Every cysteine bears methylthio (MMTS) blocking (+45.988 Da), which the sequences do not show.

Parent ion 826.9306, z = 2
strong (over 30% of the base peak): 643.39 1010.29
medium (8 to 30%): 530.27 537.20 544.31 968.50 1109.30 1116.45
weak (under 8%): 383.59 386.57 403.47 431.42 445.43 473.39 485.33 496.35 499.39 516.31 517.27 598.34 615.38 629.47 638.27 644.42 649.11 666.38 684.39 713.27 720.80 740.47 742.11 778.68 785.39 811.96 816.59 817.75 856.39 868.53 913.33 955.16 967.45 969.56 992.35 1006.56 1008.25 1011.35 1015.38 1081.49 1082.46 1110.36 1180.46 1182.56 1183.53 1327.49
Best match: IVLFAVPGAFTPGCSK
Probability: 0.99
Modifications: only the fixed ones
Calculated mass: 1651.8466 Da
Intensity explained: 71%
Cleavages seen: 7 of 15
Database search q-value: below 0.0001
Source protein: Peroxiredoxin-5 (BEMITA_LOCUS13945, A0A9P0AQ96)
Precursor neutral mass: 1651.847 Da
Fragment ions: a5 (516.31) | y5 (537.20) | b5 (544.31) | a6 (615.38) | y6 (638.27) | b6 (643.39) | b6 isotope (644.42) | y14 2+ (720.80) | y7 (785.39) | b9 (868.53) | y10-H2O (992.35) | y10 (1010.29) | y10 isotope (1011.35) | b10 (1015.38) | y11 (1109.30) | y11 isotope (1110.36) | b11 (1116.45) | y12 (1180.46)

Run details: In terms of species, the sample is from Bemisia tabaci. Adults ground in liquid nitrogen, TCA-acetone precipitation, urea solubilisation, DTT reduction, MMTS blocking, trypsin digestion, SPE desalting; nanoLC C18 on LTQ Orbitrap Velos, top-10 DDA, triplicate injections with blanks. Sample details: material: whole adult insects; medium: cotton seedlings. The peptides result from digestion with trypsin. Instrument for these spectra: LTQ Orbitrap Velos. Fragment tolerance: 0.5 m/z.